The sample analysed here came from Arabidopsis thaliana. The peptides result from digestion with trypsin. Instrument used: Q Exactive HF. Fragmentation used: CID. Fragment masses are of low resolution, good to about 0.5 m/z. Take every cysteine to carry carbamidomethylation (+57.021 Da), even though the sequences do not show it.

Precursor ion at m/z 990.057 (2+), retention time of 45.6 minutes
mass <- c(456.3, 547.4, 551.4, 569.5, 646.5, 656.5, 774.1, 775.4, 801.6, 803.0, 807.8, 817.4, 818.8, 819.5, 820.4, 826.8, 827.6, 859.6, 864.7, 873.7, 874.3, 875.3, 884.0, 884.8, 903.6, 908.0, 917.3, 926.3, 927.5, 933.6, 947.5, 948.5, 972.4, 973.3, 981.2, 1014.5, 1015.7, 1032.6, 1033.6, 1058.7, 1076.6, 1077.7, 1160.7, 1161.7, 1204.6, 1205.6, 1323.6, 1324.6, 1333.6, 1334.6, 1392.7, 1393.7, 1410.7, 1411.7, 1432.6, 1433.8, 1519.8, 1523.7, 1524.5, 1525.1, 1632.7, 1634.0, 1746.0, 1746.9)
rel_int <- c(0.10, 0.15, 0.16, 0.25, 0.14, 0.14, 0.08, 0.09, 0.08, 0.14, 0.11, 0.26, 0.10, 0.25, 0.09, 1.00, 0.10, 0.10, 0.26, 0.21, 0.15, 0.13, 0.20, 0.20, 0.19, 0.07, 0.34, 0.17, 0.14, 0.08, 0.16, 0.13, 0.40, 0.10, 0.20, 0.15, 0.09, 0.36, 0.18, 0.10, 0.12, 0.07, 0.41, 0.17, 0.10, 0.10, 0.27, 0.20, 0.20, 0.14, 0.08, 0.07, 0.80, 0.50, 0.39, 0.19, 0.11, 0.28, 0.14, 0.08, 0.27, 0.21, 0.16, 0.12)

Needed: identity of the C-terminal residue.
Residue: lysine (K).

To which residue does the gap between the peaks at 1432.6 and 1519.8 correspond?
A gap of 87.2 fits serine (S), residue mass 87.0.

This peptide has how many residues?
17 residues long.

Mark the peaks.
y5 547.4, y6 646.5, y7 775.4, y8 903.6, y9 1032.6, y10 1160.7, y11 1323.6, y12 1410.7, y13 1523.7, y14^2 826.8, y15^2 884.0, y16^2 933.6, b4 456.3, b5 569.5, b6 656.5, b7 819.5, b8 947.5, b9 1076.6, b10 1204.6, b11 1333.6, b12 1432.6, b13 1519.8, b14 1632.7, b15 1746.0, b15^2 873.7, b16^2 917.3, y9-H2O 1014.5, y12-H2O 1392.7, y14-H2O 1634.0, b5-H2O 551.4, b9-H2O 1058.7, b16-H2O^2 908.0, prec-H2O^2 981.2, b7+i 820.4, y9-H2O+i 1015.7, y9+i 1033.6, b9+i 1077.7, y10+i 1161.7, y11+i 1324.6, b11+i 1334.6, y12+i 1411.7, b12+i 1433.8, b15+i 1746.9

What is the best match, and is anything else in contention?
- IVDKLSYKEQEVSLLSK - 99%

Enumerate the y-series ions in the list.
y5, y6, y7, y8, y9, y10, y11, y12, y13, y14, y15 and y16.